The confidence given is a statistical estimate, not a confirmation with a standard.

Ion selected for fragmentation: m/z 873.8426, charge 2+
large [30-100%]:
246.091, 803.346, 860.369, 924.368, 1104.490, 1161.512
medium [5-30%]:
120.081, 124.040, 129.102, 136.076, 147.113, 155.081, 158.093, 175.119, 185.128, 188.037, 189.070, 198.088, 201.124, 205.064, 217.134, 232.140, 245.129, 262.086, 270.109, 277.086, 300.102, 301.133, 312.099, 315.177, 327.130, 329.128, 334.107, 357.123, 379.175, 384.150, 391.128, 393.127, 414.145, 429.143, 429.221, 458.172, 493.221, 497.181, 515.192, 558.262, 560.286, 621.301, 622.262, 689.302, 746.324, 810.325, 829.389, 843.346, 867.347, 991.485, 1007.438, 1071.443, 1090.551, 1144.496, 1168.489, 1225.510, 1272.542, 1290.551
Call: M(ox)GGMEGPFGGGMENM(ox)GR (moderate); else MGGM(ox)EGPFGGGMENM(ox)GR (very weak)
Too few site-determining ions to place the modification firmly.
Taxon: Homo sapiens
Annotated peaks (first sequence):
120.081: Imm-F
158.093: y1-NH3+
175.119: y1+
198.088: b3-CH4SO+
205.064: b2+
232.140: y2+
246.091: int GGM
262.086: b3+
315.177: y3-CH4SO+
329.128: b4-CH4SO+
379.175: y3+
391.128: int ENM(ox)
393.127: b4+
429.221: y4-CH4SO+
458.172: b5-CH4SO+
493.221: y4+
515.192: b6-CH4SO+
558.262: y5-CH4SO+
622.262: y5+
689.302: y6-CH4SO+
746.324: y7-CH4SO+
803.346: y8-CH4SO+
810.325: y7+
860.369: y9-CH4SO+
867.347: y8+
924.368: y9+
1007.438: y10-CH4SO+
1071.443: y10+
1104.490: y11-CH4SO+
1161.512: y12-CH4SO+
1168.489: y11+
1225.510: y12+
1290.551: y13-CH4SO+

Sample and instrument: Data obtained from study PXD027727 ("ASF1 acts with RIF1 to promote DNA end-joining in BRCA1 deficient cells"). The sample was sourced from Homo sapiens. Sample conditions: strain: HEK293T; material: cells; genotype: overexpression of SFB-tagged ASF1A; treatment: bait: SFB-ASF1A; extract: tandem affinity purification. Digest: trypsin. Setup: Q Exactive HF, HCD.